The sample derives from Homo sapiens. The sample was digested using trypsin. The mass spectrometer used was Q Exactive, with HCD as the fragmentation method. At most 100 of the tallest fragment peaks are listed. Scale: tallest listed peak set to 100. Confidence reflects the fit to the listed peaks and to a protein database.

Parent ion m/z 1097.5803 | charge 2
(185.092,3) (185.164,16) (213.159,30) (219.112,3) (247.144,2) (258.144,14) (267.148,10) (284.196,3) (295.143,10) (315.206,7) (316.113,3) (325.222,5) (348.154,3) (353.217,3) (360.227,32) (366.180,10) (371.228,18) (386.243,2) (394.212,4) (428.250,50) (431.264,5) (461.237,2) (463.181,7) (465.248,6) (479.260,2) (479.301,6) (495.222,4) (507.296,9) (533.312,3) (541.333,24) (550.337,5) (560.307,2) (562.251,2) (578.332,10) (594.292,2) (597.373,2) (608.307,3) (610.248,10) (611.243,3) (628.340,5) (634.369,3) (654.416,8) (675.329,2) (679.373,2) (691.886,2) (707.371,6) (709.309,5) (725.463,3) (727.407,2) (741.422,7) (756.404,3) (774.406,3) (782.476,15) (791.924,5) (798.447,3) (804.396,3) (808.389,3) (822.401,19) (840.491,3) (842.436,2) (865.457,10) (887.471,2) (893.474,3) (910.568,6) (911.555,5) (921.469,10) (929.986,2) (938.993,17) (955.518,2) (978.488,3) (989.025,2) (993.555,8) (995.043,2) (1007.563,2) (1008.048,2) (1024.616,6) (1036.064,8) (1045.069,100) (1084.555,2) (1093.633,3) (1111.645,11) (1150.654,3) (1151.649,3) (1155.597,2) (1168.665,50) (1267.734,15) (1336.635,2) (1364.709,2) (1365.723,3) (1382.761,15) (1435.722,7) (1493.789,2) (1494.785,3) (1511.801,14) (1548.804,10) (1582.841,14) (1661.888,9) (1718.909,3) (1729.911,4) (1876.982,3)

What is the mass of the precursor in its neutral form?
The calculation (m/z − 1.00728) × 2 returns 2193.146 Da.

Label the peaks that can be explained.
360.227 b3; 213.159 b2; 822.401 b7; 185.164 a2; 578.332 b5; 1548.804 b15; 366.180 internal FFA; 921.469 b8; 507.296 b4; 1661.888 b16; 1435.722 b14; 463.181 internal FAED; 465.248 internal VFFA; 479.301 a4; 707.371 b6; 550.337 a5; 628.340 y14-H2O 2+; 495.222 internal FFAE; 394.212 internal VFF; 978.488 b9; 804.396 b7-H2O; 1718.909 b17; 284.196 internal IIG; 348.154 internal FAE; 316.113 internal AED; 893.474 a8

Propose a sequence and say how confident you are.
LVFFAEDVGSNKGAIIGLMVGG - almost certain, 99%